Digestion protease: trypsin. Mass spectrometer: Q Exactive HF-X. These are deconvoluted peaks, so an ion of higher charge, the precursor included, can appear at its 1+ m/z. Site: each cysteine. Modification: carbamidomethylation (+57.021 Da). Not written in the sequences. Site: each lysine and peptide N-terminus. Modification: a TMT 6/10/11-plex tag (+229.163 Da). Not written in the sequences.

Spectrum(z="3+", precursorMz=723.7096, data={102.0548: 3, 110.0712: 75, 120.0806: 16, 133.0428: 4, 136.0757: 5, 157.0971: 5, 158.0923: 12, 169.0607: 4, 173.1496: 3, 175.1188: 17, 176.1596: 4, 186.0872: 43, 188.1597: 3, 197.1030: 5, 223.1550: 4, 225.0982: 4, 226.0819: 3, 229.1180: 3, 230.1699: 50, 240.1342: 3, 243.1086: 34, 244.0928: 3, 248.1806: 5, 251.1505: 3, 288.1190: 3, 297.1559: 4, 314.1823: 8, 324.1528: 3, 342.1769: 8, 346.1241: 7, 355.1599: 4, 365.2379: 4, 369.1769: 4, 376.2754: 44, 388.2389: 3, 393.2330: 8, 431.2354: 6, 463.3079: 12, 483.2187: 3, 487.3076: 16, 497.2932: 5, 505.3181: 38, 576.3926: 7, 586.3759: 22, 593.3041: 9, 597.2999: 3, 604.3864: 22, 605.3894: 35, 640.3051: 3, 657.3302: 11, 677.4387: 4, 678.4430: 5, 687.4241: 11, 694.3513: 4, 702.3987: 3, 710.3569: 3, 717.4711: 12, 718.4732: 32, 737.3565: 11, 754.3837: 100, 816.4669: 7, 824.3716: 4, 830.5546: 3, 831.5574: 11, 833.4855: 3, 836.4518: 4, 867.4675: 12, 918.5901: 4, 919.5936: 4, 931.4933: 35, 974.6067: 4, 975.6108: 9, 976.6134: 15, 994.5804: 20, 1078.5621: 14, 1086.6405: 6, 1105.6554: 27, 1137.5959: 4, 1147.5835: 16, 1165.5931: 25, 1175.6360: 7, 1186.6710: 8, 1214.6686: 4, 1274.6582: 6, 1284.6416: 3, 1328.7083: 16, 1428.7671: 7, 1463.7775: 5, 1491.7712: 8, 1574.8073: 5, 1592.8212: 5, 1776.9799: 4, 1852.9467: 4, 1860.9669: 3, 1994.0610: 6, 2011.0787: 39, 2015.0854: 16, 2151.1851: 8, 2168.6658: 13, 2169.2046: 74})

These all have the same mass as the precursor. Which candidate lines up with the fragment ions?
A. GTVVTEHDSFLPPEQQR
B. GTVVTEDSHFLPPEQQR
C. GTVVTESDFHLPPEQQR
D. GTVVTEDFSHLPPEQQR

Candidate D. b and y ions matched: 10 for A, 11 for B, 11 for C and 13 for D.

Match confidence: firm, 99%
What each peak is: imm. E = 102.0548, imm. H = 110.0712, imm. F = 120.0806, y1-NH3 = 158.0923, y1 = 175.1188, whole tag = 230.1699, int PPE = 324.1528, int TED = 346.1241, int PEQ = 355.1599, b2 = 388.2389, y3 = 431.2354, int PEQQ = 483.2187, b3 = 487.3076, b4 = 586.3759, y5-NH3 = 640.3051, y5 = 657.3302, b5 = 687.4241, y6-NH3 = 737.3565, y6 = 754.3837, b6 = 816.4669, y7 = 867.4675, b7 = 931.4933, b8 = 1078.5621, a9 = 1137.5959, b9-H2O = 1147.5835, b9 = 1165.5931, b10-H2O = 1284.6416